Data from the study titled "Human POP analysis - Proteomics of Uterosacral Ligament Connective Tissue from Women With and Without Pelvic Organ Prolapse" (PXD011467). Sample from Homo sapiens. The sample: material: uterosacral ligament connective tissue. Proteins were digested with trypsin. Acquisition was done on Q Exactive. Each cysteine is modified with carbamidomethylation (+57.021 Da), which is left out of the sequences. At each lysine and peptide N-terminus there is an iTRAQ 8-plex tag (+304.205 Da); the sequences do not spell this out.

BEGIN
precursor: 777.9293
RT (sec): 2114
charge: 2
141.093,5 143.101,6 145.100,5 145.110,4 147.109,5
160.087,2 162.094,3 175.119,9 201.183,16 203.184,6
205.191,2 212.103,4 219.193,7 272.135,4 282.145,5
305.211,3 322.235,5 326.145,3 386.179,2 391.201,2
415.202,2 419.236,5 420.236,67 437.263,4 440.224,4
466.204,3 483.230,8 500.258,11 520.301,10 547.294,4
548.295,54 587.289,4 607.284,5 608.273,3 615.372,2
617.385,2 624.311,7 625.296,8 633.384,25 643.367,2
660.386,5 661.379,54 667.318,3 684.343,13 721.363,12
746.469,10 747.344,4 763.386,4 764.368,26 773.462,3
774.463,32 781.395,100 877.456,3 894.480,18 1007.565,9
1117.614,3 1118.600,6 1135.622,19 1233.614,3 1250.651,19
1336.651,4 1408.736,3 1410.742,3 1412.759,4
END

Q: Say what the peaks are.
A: y(1) (175.119); y(4) (500.258); y(5) (587.289); y(6) (684.343); y(7) (781.395); y(7)(2+) (391.201); y(8) (894.480); y(9) (1007.565); y(10) (1135.622); b(1) (420.236); b(2) (548.295); b(3) (661.379); b(4) (774.463); y(2)-NH3 (272.135); y(3)-NH3 (386.179); y(4)-NH3 (483.230); y(6)-NH3 (667.318); y(7)-H2O (763.386); y(7)-NH3 (764.368); y(8)-NH3 (877.456); y(10)-H2O (1117.614); y(10)-NH3 (1118.600); b(3)-H2O (643.367); a(2) (520.301); a(3) (633.384); a(4) (746.469); int. PN (212.103); int. PPS (282.145); int. PNN (326.145); int. PPSPNN (607.284); intact tag (305.211)

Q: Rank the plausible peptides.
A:
* DQLLPPSPNNR, almost certain

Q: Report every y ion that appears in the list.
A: y1, y4, y5, y6, y7, y8, y9 and y10.

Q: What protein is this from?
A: Collagen alpha-1(VI) chain (COL6A1, P12109), residues 712 to 722.